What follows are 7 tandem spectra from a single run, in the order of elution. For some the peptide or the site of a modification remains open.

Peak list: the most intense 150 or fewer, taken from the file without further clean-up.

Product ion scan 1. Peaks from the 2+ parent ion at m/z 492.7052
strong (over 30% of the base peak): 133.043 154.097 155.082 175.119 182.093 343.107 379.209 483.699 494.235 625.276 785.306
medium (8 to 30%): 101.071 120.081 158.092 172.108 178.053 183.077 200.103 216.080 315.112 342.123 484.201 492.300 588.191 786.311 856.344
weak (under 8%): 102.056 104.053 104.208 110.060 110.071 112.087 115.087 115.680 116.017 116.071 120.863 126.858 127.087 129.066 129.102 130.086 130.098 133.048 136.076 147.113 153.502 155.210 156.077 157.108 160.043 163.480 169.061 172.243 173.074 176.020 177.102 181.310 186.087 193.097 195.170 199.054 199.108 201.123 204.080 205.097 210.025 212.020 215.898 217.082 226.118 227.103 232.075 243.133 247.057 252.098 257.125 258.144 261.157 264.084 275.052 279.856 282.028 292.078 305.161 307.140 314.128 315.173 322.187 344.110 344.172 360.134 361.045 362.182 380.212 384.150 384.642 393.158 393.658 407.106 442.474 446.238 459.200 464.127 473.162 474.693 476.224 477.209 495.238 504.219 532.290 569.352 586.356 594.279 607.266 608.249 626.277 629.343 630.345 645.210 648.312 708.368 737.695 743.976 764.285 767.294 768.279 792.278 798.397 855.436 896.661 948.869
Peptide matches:
* QAC(cam)MDGFR (prob. 99%)
Modifications: carbamidomethylation on C3; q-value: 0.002
Annotated peaks: 101.071 (a1) | 104.053 (imm M) | 112.087 (imm R-NH3) | 120.081 (imm F) | 133.043 (imm C(cam)) | 157.108 (y1-H2O) | 158.092 (y1-NH3) | 172.108 (a2) | 175.119 (y1) | 177.102 (internal GF-CO) | 182.093 (b2-H2O) | 183.077 (b2-NH3) | 200.103 (b2) | 204.080 (internal AC(cam)-CO) | 205.097 (internal GF) | 232.075 (internal AC(cam)) | 264.084 (internal C(cam)M-CO) | 292.078 (internal C(cam)M) | 305.161 (y2-NH3) | 322.187 (y2) | 342.123 (b3-H2O) | 343.107 (b3-NH3) | 344.110 (b3-NH3+i) | 360.134 (b3) | 362.182 (y3-NH3) | 379.209 (y3) | 380.212 (y3+i) | 384.150 (y6-H2O²⁺) | 384.642 (y6-NH3²⁺) | 393.158 (y6²⁺) | 393.658 (y6²⁺+i) | 407.106 (internal C(cam)MD) | 464.127 (internal C(cam)MDG) | 473.162 (b4-H2O) | 476.224 (y4-H2O) | 477.209 (y4-NH3) | 483.699 (precursor-H2O²⁺) | 484.201 (precursor-H2O²⁺+i) | 588.191 (b5-H2O) | 607.266 (y5-H2O) | 608.249 (y5-NH3) | 625.276 (y5) | 626.277 (y5+i) | 645.210 (b6-H2O) | 767.294 (y6-H2O) | 768.279 (y6-NH3) | 785.306 (y6) | 786.311 (y6+i) | 792.278 (b7-H2O) | 856.344 (y7)

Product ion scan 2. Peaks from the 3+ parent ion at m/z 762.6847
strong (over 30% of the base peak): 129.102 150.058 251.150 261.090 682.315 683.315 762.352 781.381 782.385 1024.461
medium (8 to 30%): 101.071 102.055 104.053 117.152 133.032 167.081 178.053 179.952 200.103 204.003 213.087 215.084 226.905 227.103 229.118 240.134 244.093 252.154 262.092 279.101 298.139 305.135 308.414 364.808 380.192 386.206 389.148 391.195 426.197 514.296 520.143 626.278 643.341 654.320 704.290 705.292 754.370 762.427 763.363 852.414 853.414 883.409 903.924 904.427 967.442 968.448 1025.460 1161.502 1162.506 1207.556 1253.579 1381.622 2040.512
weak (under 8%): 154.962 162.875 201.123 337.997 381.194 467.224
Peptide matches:
* LHESSGAVAN(deam)GVEEKAPEAQEM via the M+2 peak (prob. 90%)
Modifications: deamidation on N10
Annotated peaks: 101.071 (imm Q) | 102.055 (imm E) | 104.053 (imm M) | 150.058 (y1) | 200.103 (internal AQ) | 201.123 (internal VE-CO) | 227.103 (internal PE) | 229.118 (internal VE) | 244.093 (internal AN(deam)G) | 251.150 (b2) | 252.154 (b2+i) | 261.090 (y2-H2O) | 262.092 (y2-H2O+i) | 279.101 (y2) | 298.139 (internal APE) | 380.192 (b3) | 381.194 (b3+i) | 389.148 (y3-H2O) | 391.195 (b8²⁺) | 426.197 (internal PEAQ) | 467.224 (b4) | 654.320 (a7) | 682.315 (b7) | 683.315 (b7+i) | 704.290 (y6) | 705.292 (y6+i) | 781.381 (b8) | 782.385 (b8+i) | 852.414 (b9) | 853.414 (b9+i) | 903.924 (b18²⁺) | 904.427 (b18²⁺+i) | 967.442 (b10) | 968.448 (b10+i) | 1024.461 (b11) | 1025.460 (b11+i) | 1161.502 (y10) | 1162.506 (y10+i) | 1381.622 (b14)

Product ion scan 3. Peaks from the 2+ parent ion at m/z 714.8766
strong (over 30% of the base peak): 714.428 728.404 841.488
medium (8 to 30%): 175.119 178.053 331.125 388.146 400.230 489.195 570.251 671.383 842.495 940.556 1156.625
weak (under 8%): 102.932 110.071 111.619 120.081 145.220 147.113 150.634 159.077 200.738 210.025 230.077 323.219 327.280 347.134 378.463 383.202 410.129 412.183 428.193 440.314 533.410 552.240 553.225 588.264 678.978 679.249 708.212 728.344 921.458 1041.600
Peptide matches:
* GTNDTVIGGTLPQR (prob. 99%)
Modifications: none; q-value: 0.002
Annotated peaks: 159.077 (b2) | 175.119 (y1) | 230.077 (internal ND) | 331.125 (internal TND) | 383.202 (y3-NH3) | 388.146 (b4) | 400.230 (y3) | 489.195 (b5) | 570.251 (b6-H2O) | 588.264 (b6) | 671.383 (y6) | 728.404 (y7) | 841.488 (y8) | 842.495 (y8+i) | 940.556 (y9) | 1041.600 (y10) | 1156.625 (y11)

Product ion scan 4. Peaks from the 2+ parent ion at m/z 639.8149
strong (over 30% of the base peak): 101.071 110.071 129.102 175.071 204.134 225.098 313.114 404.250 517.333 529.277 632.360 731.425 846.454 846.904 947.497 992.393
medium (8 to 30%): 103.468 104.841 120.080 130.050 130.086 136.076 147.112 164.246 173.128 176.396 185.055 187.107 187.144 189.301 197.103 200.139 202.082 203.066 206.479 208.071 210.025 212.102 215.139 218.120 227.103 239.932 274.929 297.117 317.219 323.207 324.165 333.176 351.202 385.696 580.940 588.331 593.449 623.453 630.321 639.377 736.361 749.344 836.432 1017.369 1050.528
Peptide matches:
* DSQTDVDLSLGK via the M+1 peak (prob. 99%)
Modifications: none; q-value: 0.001
Annotated peaks: 101.071 (imm Q) | 129.102 (y1-H2O) | 130.086 (y1-NH3) | 147.112 (y1) | 175.071 (a2) | 185.055 (b2-H2O) | 187.107 (y2-NH3) | 203.066 (b2) | 204.134 (y2) | 313.114 (b3-H2O) | 317.219 (y3) | 404.250 (y4) | 517.333 (y5) | 529.277 (y10-H2O²⁺) | 632.360 (y6) | 731.425 (y7) | 846.454 (y8) | 947.497 (y9)

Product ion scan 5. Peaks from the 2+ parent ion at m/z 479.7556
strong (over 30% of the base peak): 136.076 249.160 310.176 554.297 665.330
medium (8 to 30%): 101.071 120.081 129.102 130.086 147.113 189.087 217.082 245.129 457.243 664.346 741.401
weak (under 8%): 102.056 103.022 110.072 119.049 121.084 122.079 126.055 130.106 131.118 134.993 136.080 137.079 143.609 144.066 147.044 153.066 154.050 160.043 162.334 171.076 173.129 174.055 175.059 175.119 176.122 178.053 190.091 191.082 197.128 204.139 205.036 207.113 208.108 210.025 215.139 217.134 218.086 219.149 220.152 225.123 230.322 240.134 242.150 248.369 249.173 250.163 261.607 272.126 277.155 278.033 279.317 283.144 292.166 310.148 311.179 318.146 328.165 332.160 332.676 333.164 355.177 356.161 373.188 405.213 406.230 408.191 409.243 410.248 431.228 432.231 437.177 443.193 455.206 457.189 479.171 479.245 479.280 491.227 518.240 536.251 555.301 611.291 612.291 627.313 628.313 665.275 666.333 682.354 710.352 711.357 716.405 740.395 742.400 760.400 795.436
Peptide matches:
* YIQPFYK (prob. 99%)
Modifications: none; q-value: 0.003
Annotated peaks: 101.071 (imm Q) | 120.081 (imm F) | 121.084 (imm F+i) | 129.102 (y1-H2O) | 130.086 (y1-NH3) | 130.106 (y1-H2O+i) | 136.076 (imm Y) | 137.079 (imm Y+i) | 147.113 (y1) | 217.134 (internal PF-CO) | 242.150 (internal IQ) | 245.129 (internal PF) | 249.160 (a2) | 250.163 (a2+i) | 277.155 (b2) | 292.166 (y2-H2O) | 310.176 (y2) | 311.179 (y2+i) | 373.188 (internal QPF) | 405.213 (b3) | 408.191 (internal PFY) | 457.243 (y3) | 536.251 (internal QPFY) | 554.297 (y4) | 555.301 (y4+i) | 665.330 (y5-NH3) | 666.333 (y5-NH3+i) | 682.354 (y5) | 795.436 (y6)

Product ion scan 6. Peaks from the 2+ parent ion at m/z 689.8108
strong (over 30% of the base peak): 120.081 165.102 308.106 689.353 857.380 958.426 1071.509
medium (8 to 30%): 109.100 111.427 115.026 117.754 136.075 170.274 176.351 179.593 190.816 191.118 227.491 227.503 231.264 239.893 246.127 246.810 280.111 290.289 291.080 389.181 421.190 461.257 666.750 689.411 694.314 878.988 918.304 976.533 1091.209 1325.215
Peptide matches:
* FC(cam)LTYESAMTR (prob. 65%)
* FC(cam)LTYEASMTR (prob. 25%)
Annotated peaks, taking the likeliest candidate: 120.081 (imm F) | 136.075 (imm Y) | 280.111 (a2) | 308.106 (b2) | 421.190 (b3) | 694.314 (y6) | 857.380 (y7) | 958.426 (y8) | 1071.509 (y9)

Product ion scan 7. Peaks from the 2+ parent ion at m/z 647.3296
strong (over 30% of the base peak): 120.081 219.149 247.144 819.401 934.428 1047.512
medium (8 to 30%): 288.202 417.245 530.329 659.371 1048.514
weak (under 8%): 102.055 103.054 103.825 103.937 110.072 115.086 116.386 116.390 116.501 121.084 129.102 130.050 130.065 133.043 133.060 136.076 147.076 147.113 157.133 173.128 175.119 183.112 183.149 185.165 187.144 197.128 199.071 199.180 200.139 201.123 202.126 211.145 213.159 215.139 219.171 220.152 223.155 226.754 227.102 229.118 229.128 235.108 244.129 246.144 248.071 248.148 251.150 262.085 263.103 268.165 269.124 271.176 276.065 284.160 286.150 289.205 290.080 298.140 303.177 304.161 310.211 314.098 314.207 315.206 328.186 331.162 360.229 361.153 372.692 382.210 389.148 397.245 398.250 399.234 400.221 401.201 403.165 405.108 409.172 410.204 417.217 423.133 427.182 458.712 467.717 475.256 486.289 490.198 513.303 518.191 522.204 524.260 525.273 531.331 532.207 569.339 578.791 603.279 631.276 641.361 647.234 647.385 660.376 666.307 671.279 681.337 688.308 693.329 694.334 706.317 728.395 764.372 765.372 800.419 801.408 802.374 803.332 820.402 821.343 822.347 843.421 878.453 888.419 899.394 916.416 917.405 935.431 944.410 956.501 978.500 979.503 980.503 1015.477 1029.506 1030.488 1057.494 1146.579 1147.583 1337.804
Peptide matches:
* FVIDC(cam)EIERL (prob. 99%)
Modifications: carbamidomethylation on C5; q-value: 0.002
Annotated peaks: 102.055 (imm E) | 120.081 (imm F) | 121.084 (imm F+i) | 133.043 (imm C(cam)) | 185.165 (internal VI-CO) | 201.123 (internal ID-CO) | 202.126 (internal ID-CO+i) | 213.159 (internal VI) | 219.149 (a2) | 220.152 (a2+i) | 229.118 (internal ID) | 247.144 (b2) | 248.071 (internal DC(cam)-CO) | 248.148 (b2+i) | 262.085 (internal C(cam)E-CO) | 271.176 (y2-NH3) | 276.065 (internal DC(cam)) | 286.150 (internal ER) | 288.202 (y2) | 289.205 (y2+i) | 290.080 (internal C(cam)E) | 328.186 (internal VID) | 360.229 (b3) | 389.148 (internal IDC(cam)) | 399.234 (y3-H2O) | 400.221 (y3-NH3) | 401.201 (y6-H2O²⁺) | 403.165 (internal C(cam)EI) | 405.108 (internal DC(cam)E) | 410.204 (y6²⁺) | 417.245 (y3) | 458.712 (y7-H2O²⁺) | 467.717 (y7²⁺) | 475.256 (b4) | 513.303 (y4-NH3) | 518.191 (internal IDC(cam)E) | 524.260 (y8²⁺) | 530.329 (y4) | 531.331 (y4+i) | 532.207 (internal C(cam)EIE) | 641.361 (y5-H2O) | 659.371 (y5) | 660.376 (y5+i) | 802.374 (y6-NH3) | 819.401 (y6) | 820.402 (y6+i) | 916.416 (y7-H2O) | 917.405 (y7-NH3) | 934.428 (y7) | 935.431 (y7+i) | 1029.506 (y8-H2O) | 1030.488 (y8-NH3) | 1047.512 (y8) | 1048.514 (y8+i) | 1146.579 (y9) | 1147.583 (y9+i)

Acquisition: Sample from Sus scrofa domesticus. Synaptosomes were solubilised in digitonin or LMNG, with optional anti-GluA2 pre-depletion, then GluA4 complexes were purified by nanobody. Eluates were reduced, alkylated and trypsin-digested, then desalted on stage tips. Nano-LC C18 Q Exactive Plus DDA top15; MaxQuant LFQ/iBAQ. Sample details: material: cerebellar synaptosome AMPA receptor complexes; treatment: GluA4 nanobody (Nb74) pull-down. Proteins were proteolysed with trypsin. Instrument = Q Exactive Plus; fragmentation = HCD.